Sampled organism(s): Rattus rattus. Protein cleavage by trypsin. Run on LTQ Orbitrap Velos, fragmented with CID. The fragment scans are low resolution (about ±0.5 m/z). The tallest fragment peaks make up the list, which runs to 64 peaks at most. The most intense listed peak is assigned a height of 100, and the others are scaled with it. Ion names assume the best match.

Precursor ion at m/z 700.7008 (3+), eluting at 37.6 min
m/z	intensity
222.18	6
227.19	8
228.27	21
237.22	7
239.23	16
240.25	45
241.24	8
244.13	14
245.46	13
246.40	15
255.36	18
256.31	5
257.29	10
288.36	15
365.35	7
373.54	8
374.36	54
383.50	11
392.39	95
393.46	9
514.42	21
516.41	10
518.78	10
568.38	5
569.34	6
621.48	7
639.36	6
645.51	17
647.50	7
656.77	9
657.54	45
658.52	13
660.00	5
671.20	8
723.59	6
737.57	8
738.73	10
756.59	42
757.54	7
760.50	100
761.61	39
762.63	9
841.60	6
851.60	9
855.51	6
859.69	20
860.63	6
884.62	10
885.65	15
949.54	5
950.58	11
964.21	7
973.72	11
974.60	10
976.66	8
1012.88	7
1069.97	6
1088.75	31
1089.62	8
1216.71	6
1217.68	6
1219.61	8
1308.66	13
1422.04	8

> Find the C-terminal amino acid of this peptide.
It is arginine (R).

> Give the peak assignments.
b2^2 245.46
y2 288.36
y3-H2O 383.50
b1 392.39
b1 iso1 393.46
y4 516.41
b3-H2O 568.38
b9^2 621.48
y5 645.51
b4 657.54
b4 iso1 658.52
b10^2 671.20
b5 756.59
b5 iso1 757.54
y6 760.50
y6 iso1 761.61
y7 859.69
y7 iso1 860.63
b6 884.62
y8 973.72
b7 1012.88
y9 1088.75
y9 iso1 1089.62
y10 1216.71
y10 iso1 1217.68

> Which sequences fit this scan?
(itraq8)-SPPAVQQDNVDEDLIR
Assignment confidence: 0.99

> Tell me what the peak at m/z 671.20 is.
Peak m/z 671.20 -> b10^2: the first 10 residues (SPPAVQQDNV), charge 2+.